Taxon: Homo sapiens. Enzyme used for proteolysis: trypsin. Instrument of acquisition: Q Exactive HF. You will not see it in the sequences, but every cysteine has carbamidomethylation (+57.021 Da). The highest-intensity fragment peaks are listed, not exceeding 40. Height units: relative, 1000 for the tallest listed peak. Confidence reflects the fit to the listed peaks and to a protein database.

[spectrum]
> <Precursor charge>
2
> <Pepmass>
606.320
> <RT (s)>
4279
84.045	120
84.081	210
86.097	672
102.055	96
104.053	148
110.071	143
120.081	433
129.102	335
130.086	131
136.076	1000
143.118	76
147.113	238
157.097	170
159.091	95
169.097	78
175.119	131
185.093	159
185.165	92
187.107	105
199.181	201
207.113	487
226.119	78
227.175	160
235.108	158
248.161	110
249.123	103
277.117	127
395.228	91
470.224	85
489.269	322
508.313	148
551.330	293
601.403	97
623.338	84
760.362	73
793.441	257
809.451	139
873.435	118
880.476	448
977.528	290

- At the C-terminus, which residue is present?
  K, lysine.

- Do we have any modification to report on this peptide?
  No, none to report.

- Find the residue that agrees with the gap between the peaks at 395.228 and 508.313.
  The residue matching the gap of 113.085 is leucine or isoleucine (L/I), residue mass 113.084.

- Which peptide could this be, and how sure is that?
  YAPSGIDIFTK 0.99

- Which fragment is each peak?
    84.081 imm(K-NH3)
  86.097 imm(L/I)
  120.081 imm(F)
  129.102 y1-H2O+
  130.086 y1-NH3+
  136.076 imm(Y)
  147.113 y1+
  157.097 PS-CO internal
  169.097 AP internal
  185.093 PS internal
  207.113 a2+
  235.108 b2+
  248.161 y2+
  249.123 FT internal
  395.228 y3+
  470.224 PSGID internal
  489.269 y9++
  508.313 y4+
  623.338 y5+
  793.441 y7+
  880.476 y8+
  977.528 y9+

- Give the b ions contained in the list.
  b2.